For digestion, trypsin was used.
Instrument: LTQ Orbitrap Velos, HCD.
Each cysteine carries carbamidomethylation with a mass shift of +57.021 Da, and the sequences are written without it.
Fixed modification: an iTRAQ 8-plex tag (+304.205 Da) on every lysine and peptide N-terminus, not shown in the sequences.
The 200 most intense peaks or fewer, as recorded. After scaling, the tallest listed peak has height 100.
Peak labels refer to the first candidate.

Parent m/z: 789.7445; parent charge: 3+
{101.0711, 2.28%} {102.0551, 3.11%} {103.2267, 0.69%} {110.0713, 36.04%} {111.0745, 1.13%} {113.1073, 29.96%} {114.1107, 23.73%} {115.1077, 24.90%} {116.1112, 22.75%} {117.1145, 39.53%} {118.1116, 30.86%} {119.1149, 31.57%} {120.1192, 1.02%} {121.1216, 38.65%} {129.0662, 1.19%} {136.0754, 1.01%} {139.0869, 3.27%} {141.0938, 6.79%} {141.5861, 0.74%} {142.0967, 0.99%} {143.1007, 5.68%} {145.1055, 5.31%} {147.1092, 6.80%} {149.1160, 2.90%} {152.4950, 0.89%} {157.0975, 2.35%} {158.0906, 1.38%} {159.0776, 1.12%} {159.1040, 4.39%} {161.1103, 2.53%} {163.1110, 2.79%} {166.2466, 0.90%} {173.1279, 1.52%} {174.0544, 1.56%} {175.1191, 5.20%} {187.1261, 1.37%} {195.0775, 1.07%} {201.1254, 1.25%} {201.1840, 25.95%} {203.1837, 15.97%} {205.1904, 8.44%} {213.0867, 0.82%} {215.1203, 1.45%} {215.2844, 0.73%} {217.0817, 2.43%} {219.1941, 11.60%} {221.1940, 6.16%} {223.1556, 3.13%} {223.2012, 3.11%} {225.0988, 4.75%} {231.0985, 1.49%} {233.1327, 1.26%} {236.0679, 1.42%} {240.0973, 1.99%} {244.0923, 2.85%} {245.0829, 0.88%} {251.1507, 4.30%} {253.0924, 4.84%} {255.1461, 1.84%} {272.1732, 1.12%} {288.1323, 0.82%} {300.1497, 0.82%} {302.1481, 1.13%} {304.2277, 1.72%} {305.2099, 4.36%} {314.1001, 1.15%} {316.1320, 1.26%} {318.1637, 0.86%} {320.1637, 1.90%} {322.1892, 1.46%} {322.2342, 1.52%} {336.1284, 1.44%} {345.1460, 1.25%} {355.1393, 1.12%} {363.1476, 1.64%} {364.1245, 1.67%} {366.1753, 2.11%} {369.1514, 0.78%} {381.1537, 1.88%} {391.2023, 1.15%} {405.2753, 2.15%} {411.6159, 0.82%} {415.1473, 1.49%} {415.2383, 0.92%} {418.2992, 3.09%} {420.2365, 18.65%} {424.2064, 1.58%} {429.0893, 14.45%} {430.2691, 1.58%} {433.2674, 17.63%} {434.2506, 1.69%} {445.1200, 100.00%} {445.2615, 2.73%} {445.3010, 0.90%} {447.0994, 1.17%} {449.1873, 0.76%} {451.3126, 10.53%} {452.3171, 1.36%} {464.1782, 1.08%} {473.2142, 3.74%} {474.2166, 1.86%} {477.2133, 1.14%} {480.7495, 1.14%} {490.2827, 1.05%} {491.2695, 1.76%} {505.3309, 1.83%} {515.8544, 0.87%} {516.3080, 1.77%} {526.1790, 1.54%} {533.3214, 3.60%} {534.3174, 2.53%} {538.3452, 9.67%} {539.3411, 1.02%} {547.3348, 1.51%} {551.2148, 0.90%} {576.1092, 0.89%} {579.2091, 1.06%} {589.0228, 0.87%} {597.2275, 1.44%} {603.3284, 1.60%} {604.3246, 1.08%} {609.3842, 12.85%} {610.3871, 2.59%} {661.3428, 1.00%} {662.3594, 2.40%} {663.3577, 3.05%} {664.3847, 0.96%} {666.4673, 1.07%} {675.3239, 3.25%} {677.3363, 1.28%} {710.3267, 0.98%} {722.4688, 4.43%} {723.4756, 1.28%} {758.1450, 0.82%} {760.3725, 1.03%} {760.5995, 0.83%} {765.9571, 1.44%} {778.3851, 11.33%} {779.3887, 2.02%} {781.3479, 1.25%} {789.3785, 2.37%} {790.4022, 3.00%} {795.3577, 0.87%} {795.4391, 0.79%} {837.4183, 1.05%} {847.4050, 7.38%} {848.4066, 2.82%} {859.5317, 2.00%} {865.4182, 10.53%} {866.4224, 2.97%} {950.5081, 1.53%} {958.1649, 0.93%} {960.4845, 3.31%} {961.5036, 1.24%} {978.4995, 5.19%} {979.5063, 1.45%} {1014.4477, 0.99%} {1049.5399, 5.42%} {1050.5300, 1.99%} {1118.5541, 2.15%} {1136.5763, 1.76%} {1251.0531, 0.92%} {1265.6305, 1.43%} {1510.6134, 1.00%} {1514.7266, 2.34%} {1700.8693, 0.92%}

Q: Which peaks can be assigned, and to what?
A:
m/z 451.3126: y1
m/z 538.3452: y2
m/z 609.3842: y3
m/z 722.4688: y4
m/z 859.5317: y5
m/z 430.2691: y5²⁺
m/z 433.2674: b1
m/z 534.3174: b2
m/z 663.3577: b3
m/z 778.3851: b4
m/z 865.4182: b5
m/z 978.4995: b6
m/z 1049.5399: b7
m/z 1136.5763: b8
m/z 516.3080: b2-H2O
m/z 760.3725: b4-H2O
m/z 847.4050: b5-H2O
m/z 960.4845: b6-H2O
m/z 1118.5541: b8-H2O
m/z 405.2753: a1
m/z 837.4183: a5
m/z 950.5081: a6
m/z 322.1892: internal HLA
m/z 366.1753: internal DHL
m/z 381.1537: internal QDH
m/z 101.0711: imm(Q)
m/z 102.0551: imm(E)
m/z 110.0713: imm(H)
m/z 305.2099: tag ion
m/z 113.1073: reporter ion
m/z 114.1107: reporter ion
m/z 115.1077: reporter ion
m/z 116.1112: reporter ion
m/z 117.1145: reporter ion
m/z 118.1116: reporter ion
m/z 119.1149: reporter ion
m/z 120.1192: reporter ion
m/z 121.1216: reporter ion
m/z 111.0745: imm(H) isotope
m/z 452.3171: y1 isotope
m/z 539.3411: y2 isotope
m/z 610.3871: y3 isotope
m/z 723.4756: y4 isotope
m/z 779.3887: b4 isotope
m/z 848.4066: b5-H2O isotope
m/z 866.4224: b5 isotope
m/z 961.5036: b6-H2O isotope
m/z 979.5063: b6 isotope
m/z 1050.5300: b7 isotope

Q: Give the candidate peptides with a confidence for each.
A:
1) QTEDSLASEQDHLASK - 99%

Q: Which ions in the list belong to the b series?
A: b1, b2, b3, b4, b5, b6, b7 and b8.

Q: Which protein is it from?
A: Kinectin 1 (Ktn1, A0A8I6A4W2, Rattus norvegicus), residues 620 to 635.